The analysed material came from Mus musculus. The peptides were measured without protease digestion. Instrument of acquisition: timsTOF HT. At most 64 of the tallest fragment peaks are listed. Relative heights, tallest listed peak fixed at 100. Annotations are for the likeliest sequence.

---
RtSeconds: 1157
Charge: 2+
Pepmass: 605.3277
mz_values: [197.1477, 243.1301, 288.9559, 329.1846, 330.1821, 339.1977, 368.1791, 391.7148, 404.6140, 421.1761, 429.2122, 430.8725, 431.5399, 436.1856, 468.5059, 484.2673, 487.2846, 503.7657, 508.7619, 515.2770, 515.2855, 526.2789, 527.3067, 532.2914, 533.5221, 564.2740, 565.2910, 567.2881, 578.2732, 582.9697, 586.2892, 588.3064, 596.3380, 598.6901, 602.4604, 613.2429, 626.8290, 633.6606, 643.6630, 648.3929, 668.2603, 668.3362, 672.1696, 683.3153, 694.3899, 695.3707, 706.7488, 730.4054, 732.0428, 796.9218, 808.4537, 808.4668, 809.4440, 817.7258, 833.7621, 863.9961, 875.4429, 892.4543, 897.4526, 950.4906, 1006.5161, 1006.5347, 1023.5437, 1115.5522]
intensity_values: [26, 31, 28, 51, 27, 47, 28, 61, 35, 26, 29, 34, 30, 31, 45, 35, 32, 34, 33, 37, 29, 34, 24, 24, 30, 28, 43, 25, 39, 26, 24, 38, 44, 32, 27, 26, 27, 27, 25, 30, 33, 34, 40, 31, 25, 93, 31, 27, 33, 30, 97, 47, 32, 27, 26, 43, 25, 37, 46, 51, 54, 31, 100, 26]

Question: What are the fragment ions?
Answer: y6 695.37 | y7 +I 808.45 | y9 +SQ 1023.54 | b5 515.29 | b7 +KS 730.41 | b9 +YG 950.49 | y2-17 243.13 | y9-17 1006.52 | y9-17(2+) 503.77 | a5 487.28

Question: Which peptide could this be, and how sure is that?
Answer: SVSQIKSYGQL
Conf.: 99%
Not ruled out: none close

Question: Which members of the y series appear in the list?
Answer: y6, y7 and y9.